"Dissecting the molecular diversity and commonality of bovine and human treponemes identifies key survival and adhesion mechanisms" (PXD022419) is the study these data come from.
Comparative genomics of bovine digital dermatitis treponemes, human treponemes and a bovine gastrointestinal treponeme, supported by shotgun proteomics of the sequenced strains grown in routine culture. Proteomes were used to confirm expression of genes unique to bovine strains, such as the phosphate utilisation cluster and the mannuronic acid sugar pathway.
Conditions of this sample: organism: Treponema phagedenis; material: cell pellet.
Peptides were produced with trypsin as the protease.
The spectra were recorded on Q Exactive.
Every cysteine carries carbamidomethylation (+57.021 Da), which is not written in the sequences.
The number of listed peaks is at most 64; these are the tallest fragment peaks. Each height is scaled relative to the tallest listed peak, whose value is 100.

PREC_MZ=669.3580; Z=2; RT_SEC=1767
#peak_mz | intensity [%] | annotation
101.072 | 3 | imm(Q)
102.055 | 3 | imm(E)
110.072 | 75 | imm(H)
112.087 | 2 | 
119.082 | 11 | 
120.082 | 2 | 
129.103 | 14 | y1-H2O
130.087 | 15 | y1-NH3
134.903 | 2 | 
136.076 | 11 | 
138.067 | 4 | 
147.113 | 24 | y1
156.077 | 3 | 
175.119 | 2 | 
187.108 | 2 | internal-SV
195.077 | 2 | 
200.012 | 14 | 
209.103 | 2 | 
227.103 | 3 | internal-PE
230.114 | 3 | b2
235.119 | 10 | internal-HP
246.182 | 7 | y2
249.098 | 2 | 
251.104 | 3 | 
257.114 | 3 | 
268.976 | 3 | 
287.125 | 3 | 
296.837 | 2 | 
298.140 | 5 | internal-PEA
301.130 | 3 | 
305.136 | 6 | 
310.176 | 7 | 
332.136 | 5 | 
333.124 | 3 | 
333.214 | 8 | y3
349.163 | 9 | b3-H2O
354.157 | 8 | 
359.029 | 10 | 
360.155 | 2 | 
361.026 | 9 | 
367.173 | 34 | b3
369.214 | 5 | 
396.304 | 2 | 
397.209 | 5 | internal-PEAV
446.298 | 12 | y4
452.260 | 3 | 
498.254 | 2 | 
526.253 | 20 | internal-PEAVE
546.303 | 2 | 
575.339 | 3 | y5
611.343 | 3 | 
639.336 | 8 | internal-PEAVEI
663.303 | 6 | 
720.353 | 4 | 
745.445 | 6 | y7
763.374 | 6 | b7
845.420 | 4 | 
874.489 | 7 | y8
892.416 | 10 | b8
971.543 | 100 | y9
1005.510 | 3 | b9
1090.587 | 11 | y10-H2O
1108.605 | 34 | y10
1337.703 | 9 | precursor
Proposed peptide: TQHPEAVEISVK
How sure: high, 99%
Formula: C58H96N16O20
Theoretical neutral mass: 1336.6987 Da
Error: +2.1 ppm
Share of listed intensity explained: 74%
Bonds covered: 9 of 11
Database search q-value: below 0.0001
Protein: GTPase HflX (hflX, A0A0B7GXX2)